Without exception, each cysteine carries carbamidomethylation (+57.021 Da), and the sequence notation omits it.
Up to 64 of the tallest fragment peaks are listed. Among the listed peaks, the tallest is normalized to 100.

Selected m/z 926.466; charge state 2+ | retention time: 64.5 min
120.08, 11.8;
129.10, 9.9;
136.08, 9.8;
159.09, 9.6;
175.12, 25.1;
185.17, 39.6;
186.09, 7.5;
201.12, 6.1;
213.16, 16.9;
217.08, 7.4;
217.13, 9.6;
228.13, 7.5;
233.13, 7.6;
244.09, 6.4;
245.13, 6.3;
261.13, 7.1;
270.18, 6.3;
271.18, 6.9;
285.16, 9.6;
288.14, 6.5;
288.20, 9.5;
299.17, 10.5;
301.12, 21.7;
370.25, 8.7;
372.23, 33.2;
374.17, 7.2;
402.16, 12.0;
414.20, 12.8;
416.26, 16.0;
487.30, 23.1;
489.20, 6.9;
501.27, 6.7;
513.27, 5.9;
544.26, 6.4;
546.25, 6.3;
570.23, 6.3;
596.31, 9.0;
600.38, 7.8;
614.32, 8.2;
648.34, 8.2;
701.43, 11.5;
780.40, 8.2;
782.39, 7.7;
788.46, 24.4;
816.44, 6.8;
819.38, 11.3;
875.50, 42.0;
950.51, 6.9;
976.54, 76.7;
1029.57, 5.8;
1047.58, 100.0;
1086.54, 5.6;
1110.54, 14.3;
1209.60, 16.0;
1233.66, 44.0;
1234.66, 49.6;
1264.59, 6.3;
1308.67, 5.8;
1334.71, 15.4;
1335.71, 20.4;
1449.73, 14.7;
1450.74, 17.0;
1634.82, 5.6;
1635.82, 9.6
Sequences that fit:
#1 ESDVLVVCGIGGSYLGAR 0.85
PTMs: only the fixed ones | Monoisotopic mass: 1850.9196 Da | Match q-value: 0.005 | Order not fixed by the main ion series: E1-S2, D3-L5, G9-I10, G11-Y14, L15-A17
Peak annotations:
ion	m/z
y1	175.12
y4	416.26
y12	1209.60
y11	1110.54
imm(Y)	136.08
y12-H2O^2	596.31
y8	780.40
b2	217.08
y10	950.51
b5	544.26
y13	1308.67

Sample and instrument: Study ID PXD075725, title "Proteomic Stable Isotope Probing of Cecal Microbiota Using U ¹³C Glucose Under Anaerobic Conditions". The sample: organism: mouse cecal microbiota; treatment: 100% U-13C glucose labelling; medium: deoxygenated M9 medium with 0.3 g/L sodium thioglycolate; setting: anaerobic incubation. The digest was prepared with trypsin. Fragment spectra were generated by HCD and measured on Orbitrap Fusion Lumos.